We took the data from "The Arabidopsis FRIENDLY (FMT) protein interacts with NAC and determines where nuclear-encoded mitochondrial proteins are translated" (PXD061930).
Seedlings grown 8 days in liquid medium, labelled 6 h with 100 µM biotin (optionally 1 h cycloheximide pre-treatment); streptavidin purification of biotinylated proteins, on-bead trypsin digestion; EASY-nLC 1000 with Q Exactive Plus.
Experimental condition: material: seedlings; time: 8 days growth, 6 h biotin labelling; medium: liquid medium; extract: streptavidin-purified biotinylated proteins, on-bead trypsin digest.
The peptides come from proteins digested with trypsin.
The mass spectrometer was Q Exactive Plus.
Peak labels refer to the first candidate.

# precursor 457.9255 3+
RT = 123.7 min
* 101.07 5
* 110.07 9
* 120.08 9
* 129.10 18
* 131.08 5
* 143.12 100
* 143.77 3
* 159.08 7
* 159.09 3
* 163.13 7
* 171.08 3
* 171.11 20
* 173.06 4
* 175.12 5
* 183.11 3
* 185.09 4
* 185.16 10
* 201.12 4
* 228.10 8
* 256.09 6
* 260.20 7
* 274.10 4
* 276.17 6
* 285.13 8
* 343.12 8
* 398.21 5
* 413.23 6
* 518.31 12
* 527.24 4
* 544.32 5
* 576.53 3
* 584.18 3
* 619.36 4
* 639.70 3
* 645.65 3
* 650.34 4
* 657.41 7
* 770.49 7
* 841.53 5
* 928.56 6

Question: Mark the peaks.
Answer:
m/z 260.20: y2 +KI
m/z 544.32: y4 +HF
m/z 657.41: y5 +L
m/z 770.49: y6 +L
m/z 841.53: y7 +A
m/z 928.56: y8 +S
m/z 171.11: b2 +GL
m/z 143.12: a2
m/z 131.08: internal GT-CO
m/z 159.08: internal GT
m/z 173.06: internal DG
m/z 256.09: internal DGT-H2O
m/z 274.10: internal DGT
m/z 276.17: internal FK
m/z 285.13: internal HF
m/z 398.21: internal LHF
m/z 413.23: internal HFK
m/z 110.07: imm(H)
m/z 120.08: imm(F)

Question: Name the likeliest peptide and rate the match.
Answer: GLDGTSALLHFKI - 0.99

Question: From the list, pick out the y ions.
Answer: y2, y4, y5, y6, y7 and y8.

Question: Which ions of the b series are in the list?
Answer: b2.